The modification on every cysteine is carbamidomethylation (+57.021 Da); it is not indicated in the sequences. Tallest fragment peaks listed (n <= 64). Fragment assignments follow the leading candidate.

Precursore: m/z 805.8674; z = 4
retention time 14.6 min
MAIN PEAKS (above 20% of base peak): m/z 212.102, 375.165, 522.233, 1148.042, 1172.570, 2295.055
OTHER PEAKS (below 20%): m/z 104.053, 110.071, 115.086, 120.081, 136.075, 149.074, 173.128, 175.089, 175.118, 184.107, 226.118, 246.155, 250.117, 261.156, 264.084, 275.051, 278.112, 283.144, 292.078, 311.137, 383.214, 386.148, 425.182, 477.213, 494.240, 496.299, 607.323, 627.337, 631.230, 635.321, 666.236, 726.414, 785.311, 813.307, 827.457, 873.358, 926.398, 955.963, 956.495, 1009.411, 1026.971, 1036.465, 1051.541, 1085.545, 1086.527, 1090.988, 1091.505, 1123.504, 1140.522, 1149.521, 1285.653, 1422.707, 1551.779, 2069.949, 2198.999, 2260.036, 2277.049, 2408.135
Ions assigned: 175.12: y1 +R | 246.16: y2 +A | 383.21: y3 +H | 496.30: y4 +L | 627.34: y5 +M | 726.41: y6 +V | 827.46: y7 +T | 956.50: y8 +E | 1085.55: y9 +E | 1172.57: y10 +S | 1285.65: y11 +L | 1422.71: y12 +H | 1551.78: y13 +E | 2069.95: y17 | 2295.06: y19 +PQ | 1148.04: y19^2+ | 2408.14: y20 +I | 292.08: b2 +MC | 666.24: b5 +PNY | 813.31: b6 +F | 926.40: b7 +I | 1026.97: y17-NH3^2+ | 1090.99: y18-NH3^2+ | 2277.05: y19-H2O | 264.08: a2 | 785.31: a6 | 184.11: PN-CO internal | 212.10: PN internal | 226.12: PQ internal | 250.12: NY-CO internal | 278.11: NY internal | 283.14: YF-CO internal | 311.14: YF internal | 375.17: PNY internal | 386.15: PQC internal | 425.18: NYF internal | 522.23: PNYF internal | 631.23: PQCNM internal | 635.32: PNYFI internal | 104.05: imm. M | 110.07: imm. H | 120.08: imm. F | 136.08: imm. Y
Peptide: MCPNYFIPQCNMLEHLSEETVMLHAR
Est. probability: 0.99
Next best: none
PTMs: only the fixed ones
Molecular formula: C138H214N38O41S5
Mass error: -0.8 ppm

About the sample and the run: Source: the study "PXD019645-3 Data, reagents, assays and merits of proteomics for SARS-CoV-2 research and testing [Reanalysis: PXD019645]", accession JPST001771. Conditions of this sample: material: cells. The protease here was trypsin. Measurements were performed with Orbitrap Fusion Lumos as the instrument.